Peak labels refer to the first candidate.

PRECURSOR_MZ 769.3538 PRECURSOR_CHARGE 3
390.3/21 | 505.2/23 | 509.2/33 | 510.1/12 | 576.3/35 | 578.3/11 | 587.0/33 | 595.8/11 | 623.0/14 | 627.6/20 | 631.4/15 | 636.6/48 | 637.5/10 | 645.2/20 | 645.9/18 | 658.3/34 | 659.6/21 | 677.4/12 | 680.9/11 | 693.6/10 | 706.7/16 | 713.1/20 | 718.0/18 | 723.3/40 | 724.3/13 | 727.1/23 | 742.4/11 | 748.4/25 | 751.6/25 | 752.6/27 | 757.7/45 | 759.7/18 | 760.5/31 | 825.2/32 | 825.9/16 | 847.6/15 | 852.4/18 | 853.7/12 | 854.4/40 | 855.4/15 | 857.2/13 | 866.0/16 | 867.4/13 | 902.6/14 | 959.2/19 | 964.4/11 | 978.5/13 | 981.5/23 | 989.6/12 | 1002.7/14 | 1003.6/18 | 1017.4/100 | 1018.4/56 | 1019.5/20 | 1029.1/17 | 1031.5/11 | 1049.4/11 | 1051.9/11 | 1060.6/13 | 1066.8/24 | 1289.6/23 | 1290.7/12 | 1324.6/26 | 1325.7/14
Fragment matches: 390.3 is y4, 505.2 is y5 +D, 576.3 is y6 +A, 723.3 is y7 +M[Oxidation], 854.4 is y8 +M, 1017.4 is y9 +Y, 509.2 is y9++, 825.2 is y15++, 1060.6 is y19++, 658.3 is b6, 989.6 is b9 +PSF, 595.8 is b11++ +NS, 1289.6 is b12 +V, 727.1 is b13++ +Y, 866.0 is b15++ +MM[Oxidation], 959.2 is b17++ +AD, 1002.7 is b18++ +S, 1066.8 is b20++ +GA, 587.0 is b11-H2O++, 718.0 is b13-H2O++, 724.3 is y7 M+1, 855.4 is y8 M+1, 1018.4 is y9 M+1, 1290.7 is b12 M+1
Assignment: GETEKLPSFNSVYMM[Oxidation]ADSGAR (95%)
Mods: oxidation on M15
Theoretical neutral mass: 2305.0355 Da
Precursor mass error: +1.8 ppm
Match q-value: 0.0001
Order taken from the database: G1-E2, T3-L6, P7-F9, N10-S11, G19-A20

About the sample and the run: The study's record names Bathymodiolus thermophilus and Bathymodiolus azoricus. Recorded for this sample: material: gill tissue. enzyme=trypsin. Fragment masses are of low resolution, good to about 0.5 m/z.